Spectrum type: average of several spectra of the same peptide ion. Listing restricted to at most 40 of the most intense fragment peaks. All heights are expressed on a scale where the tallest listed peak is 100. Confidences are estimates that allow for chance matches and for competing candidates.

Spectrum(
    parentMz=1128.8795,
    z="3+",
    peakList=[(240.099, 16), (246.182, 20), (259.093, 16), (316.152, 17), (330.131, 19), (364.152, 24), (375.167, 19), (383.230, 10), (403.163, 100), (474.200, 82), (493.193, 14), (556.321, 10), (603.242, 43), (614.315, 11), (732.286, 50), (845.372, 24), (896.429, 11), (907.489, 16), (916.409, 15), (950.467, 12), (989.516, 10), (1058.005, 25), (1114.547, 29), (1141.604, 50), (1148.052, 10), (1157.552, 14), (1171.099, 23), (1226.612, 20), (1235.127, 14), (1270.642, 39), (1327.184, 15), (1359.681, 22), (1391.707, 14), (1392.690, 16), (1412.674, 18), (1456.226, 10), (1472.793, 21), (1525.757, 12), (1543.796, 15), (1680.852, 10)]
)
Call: Q[Gln->pyro-Glu]QYAEELAQLITDSMHALSMPHGQFTIDVK [confident]
Chemical formula: C149H230N38O48S2
Calculated mass: 3383.6166 Da
Intensity explained: 82%
Bond coverage: 16 of 29
From protein: DNA repair protein RecN (recN, P05824)
Residues: 369-398
Residues whose order the peaks leave open: Q1-Q2, T12-M15, A17-L18, S19-M20, P21-H22, G23-D28, V29-K30
Peak annotations: b3 at 403.163, b4 at 474.200, b6 at 732.286, y10 at 1141.604, b5 at 603.242, b11 at 1270.642, y20++ at 1114.547, y19++ at 1058.005, int. YAE at 364.152, b7 at 845.372, y21++ at 1171.099, y12 at 1359.681, y22-NH3++ at 1226.612, y2 at 246.182, int. AEE at 330.131, a3 at 375.167, b2 at 240.099, y8 at 907.489, int. EE at 259.093, y24++ at 1327.184, b8 at 916.409, y14 at 1543.796, y22++ at 1235.127, y25++ at 1391.707, b10 at 1157.552, int. YAEE at 493.193, y15 at 1680.852

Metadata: Origin (species): Escherichia coli. These are HCD spectra.